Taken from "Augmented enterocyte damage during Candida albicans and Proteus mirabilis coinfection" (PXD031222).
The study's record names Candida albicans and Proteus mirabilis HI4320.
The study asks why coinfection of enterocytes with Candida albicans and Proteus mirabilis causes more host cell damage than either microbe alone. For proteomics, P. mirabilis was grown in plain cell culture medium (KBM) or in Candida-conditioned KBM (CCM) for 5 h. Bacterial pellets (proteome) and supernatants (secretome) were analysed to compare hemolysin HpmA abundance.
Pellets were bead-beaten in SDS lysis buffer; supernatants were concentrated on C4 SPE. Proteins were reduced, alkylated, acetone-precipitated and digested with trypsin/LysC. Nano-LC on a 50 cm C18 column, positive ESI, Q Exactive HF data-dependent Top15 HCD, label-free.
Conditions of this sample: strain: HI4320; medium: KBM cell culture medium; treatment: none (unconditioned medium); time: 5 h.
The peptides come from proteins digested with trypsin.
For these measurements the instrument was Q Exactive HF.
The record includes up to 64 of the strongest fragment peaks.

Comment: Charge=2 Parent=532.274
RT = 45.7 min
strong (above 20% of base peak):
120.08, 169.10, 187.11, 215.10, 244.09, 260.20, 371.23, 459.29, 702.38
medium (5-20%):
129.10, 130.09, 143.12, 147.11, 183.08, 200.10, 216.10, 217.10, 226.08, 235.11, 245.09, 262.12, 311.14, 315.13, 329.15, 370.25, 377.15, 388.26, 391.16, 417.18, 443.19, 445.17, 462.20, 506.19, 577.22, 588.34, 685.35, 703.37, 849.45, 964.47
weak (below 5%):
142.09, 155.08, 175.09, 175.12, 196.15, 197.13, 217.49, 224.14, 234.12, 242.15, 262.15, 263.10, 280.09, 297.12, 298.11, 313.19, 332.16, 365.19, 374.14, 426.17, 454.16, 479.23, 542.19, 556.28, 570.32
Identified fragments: 120.08: immonium F; 129.10: y1-18; 130.09: y1-17; 147.11: y1; 187.11: a2; 200.10: int AQ; 215.10: b2; 216.10: int NE-28; 226.08: int NE-18; 234.12: int FN-28; 235.11: int DF-28; 242.15: int QL; 244.09: int NE; 260.20: y2; 262.12: int FN; 263.10: int DF; 297.12: int NEA-18; 311.14: int EAQ-18; 313.19: int AQL; 315.13: int NEA; 329.15: int EAQ; 370.25: y3-18; 371.23: y3-17; 377.15: int DFN; 388.26: y3; 391.16: int FNE; 443.19: int NEAQ; 459.29: y4; 462.20: int FNEA; 506.19: int DFNE; 570.32: y5-18; 588.34: y5; 685.35: y6-17; 702.38: y6; 849.45: y7; 964.47: y8
Interpretation: VDFNEAQLK
Confidence: high, 99%
Calculated mass: 1062.5346 Da
Intensity explained: 79%
From protein: Large ribosomal subunit protein uL1 (rplA, B4EYV2)
Residues: 178-186
Protein's organism: Proteus mirabilis